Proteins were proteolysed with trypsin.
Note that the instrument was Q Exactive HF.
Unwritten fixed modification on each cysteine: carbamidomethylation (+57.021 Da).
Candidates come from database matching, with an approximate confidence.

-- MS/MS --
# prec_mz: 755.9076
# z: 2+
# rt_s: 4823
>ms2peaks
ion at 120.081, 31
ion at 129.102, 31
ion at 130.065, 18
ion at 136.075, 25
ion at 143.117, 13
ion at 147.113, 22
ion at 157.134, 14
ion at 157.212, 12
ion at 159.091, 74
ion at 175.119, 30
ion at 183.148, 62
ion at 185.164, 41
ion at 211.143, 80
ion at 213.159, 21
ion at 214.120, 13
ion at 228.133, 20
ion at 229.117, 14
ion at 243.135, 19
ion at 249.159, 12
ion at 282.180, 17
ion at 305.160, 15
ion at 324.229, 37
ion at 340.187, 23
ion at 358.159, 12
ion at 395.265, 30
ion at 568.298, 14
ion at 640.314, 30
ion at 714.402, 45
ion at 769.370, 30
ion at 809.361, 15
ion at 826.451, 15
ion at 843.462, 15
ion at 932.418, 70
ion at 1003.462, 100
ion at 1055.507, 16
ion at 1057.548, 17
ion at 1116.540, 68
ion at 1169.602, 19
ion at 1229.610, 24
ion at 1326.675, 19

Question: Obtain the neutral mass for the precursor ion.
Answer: 1509.801 Da, where the mass equals 2 times (m/z − 1.00728).

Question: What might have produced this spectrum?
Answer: IAPLLAYENGFFR (0.99)

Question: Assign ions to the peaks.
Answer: [(175.119, "y(1)"), (640.314, "y(5)"), (769.370, "y(6)"), (932.418, "y(7)"), (1003.462, "y(8)"), (1116.540, "y(9)"), (1229.610, "y(10)"), (1326.675, "y(11)"), (282.180, "b(3)"), (395.265, "b(4)"), (305.160, "y(2)-NH3"), (157.134, "a(2)"), (183.148, "int. PL-CO"), (211.143, "int. PL"), (324.229, "int. PLL"), (120.081, "imm. F"), (136.075, "imm. Y")]

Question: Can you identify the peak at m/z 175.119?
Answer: At m/z 175.119 the ion is y(1), which denotes the last residue (R), charge 1+.

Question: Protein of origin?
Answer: Ubiquitin-like modifier-activating enzyme ATG7 (ASPBRDRAFT_37663, A0A1L9UUR2), residues 237 to 249.

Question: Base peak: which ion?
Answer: The peak at m/z 1003.462 comes from y(8), that is, the last 8 residues (AYENGFFR), charge 1+.

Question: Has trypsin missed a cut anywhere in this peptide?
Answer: It has none.